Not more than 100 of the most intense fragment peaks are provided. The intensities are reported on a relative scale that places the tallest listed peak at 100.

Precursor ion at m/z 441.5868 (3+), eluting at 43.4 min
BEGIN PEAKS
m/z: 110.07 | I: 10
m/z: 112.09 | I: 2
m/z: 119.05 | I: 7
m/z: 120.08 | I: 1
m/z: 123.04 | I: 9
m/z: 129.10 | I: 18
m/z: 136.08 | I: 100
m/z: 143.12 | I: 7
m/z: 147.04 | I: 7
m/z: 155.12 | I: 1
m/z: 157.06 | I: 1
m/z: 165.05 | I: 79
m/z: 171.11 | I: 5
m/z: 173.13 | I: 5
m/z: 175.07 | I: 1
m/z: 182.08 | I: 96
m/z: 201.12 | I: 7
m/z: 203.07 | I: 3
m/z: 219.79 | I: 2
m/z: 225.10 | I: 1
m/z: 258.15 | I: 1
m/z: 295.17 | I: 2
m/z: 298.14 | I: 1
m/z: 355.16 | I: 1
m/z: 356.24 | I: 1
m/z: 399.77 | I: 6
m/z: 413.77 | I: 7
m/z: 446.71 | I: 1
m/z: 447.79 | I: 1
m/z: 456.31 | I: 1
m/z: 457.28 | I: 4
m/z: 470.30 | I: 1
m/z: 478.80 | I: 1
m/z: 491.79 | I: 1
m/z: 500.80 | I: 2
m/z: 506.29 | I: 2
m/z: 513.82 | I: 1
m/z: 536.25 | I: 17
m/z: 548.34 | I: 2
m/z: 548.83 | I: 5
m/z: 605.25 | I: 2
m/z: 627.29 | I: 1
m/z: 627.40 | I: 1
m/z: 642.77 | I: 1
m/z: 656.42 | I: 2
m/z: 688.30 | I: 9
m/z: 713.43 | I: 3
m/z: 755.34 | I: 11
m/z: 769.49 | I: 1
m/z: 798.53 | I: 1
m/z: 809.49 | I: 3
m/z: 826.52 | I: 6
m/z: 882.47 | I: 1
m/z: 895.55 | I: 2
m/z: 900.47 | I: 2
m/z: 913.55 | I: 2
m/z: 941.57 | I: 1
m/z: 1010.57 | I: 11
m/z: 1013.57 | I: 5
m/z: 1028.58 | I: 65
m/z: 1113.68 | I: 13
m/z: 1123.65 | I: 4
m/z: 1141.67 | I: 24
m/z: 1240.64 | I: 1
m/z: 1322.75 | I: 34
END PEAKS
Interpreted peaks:
112.09 → R-17 immonium
136.08 → Y immonium
143.12 → GL-28 internal
171.11 → GL internal
173.13 → LS-28 internal
175.07 → SD-28 internal
182.08 → y1
201.12 → LS internal
203.07 → SD internal
258.15 → GLS internal
295.17 → y2
356.24 → b3
413.77 → b8^2
457.28 → b9^2
506.29 → b10-17^2
656.42 → b6
713.43 → b7
798.53 → a8
809.49 → b8-17
826.52 → b8
895.55 → b9-18
913.55 → b9
1010.57 → b10-18
1028.58 → b10
1113.68 → a11
1123.65 → b11-18
1141.67 → b11
Leading candidate: KARKTAGLSDLY
Certainty: almost certain, 99%
Modifications: none
Molecular formula: C58H99N17O18
Calculated monoisotopic mass: 1321.7354 Da
Backbone bonds with an ion: 7 of 11
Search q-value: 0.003
Precursor neutral mass: 1321.739 Da
Stretches of unproven order: K1-R3, K4-A6

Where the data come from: Taxonomy: Homo sapiens. Experimental condition: extract: MHC class I immunoprecipitated peptides. Peptides analyzed as is, no protease digest. Acquisition was done on orbitrap.